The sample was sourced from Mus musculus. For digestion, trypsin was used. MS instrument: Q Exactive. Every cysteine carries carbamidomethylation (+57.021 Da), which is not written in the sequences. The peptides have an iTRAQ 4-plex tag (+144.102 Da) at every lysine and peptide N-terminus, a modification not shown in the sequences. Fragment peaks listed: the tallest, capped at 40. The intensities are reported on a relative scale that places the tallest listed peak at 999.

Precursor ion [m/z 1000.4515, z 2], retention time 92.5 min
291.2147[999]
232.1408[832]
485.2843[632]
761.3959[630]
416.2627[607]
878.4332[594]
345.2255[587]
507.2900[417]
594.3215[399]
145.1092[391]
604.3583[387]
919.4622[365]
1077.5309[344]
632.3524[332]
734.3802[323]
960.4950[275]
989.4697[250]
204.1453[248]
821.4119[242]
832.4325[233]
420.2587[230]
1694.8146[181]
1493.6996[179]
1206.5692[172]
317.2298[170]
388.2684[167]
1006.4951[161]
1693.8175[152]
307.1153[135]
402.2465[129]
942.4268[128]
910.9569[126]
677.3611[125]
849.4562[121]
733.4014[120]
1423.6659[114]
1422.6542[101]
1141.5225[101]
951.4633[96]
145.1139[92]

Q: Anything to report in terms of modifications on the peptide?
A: Yes. On the peptide: phosphorylation on S4 and oxidation on M12.

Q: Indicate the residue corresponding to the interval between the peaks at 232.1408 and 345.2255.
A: With a residue mass of 113.0841, leucine or isoleucine (L/I) matches the gap of 113.0847.

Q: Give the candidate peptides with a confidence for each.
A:
1. SLAS(+79.97)FEAQGSGM(+15.99)SSEK - near certain

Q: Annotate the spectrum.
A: intact tag (145.1092); a1 (204.1453); b1 (232.1408); y1 (291.2147); a2 (317.2298); b2 (345.2255); a3 (388.2684); y2-H2O (402.2465); b3 (416.2627); y2 (420.2587); b4-H3PO4 (485.2843); y3 (507.2900); y4 (594.3215); b5-H3PO4 (632.3524); y5-CH4SO (677.3611); y6-CH4SO (734.3802); b6-H3PO4 (761.3959); y7-CH4SO (821.4119); b7-H3PO4 (832.4325); y8-CH4SO (878.4332); y8 (942.4268); precursor-H3PO4 2+ (951.4633); b8-H3PO4 (960.4950); y9-CH4SO (1006.4951); y10-CH4SO (1077.5309); y10 (1141.5225); y11-CH4SO (1206.5692)